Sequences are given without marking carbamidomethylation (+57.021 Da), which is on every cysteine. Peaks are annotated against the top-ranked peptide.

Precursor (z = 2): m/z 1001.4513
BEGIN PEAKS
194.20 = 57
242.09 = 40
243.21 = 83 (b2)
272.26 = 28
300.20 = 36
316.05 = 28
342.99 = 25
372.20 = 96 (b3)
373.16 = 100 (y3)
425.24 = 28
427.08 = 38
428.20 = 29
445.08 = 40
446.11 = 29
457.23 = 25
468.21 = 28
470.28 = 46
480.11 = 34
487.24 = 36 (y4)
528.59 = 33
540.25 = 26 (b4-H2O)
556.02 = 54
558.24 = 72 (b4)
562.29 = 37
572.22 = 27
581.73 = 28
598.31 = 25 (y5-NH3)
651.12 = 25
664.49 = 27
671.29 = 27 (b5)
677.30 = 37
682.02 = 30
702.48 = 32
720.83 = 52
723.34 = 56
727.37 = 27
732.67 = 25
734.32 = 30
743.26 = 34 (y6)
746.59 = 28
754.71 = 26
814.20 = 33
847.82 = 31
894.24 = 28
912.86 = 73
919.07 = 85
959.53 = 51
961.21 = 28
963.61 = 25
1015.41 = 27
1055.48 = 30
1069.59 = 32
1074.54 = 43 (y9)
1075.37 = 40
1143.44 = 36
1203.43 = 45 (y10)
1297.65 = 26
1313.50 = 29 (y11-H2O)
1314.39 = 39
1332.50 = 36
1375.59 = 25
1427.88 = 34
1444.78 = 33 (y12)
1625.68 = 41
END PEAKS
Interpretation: IEEWLQENGCQQNPEK (0.99)
Elemental formula: C84H128N24O31S | Error: -0.9 ppm | Matched intensity: 26% | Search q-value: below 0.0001 | Measured neutral mass: 2000.888 Da | Order not fixed by the main ion series: I1-E2, N8-C10, P14-K16

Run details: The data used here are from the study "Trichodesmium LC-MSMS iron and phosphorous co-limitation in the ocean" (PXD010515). Species: Trichodesmium erythraeum IMS101. Proteins were proteolysed with trypsin. These spectra were measured on Orbitrap Fusion. Fragment masses are of low resolution, good to about 0.5 m/z.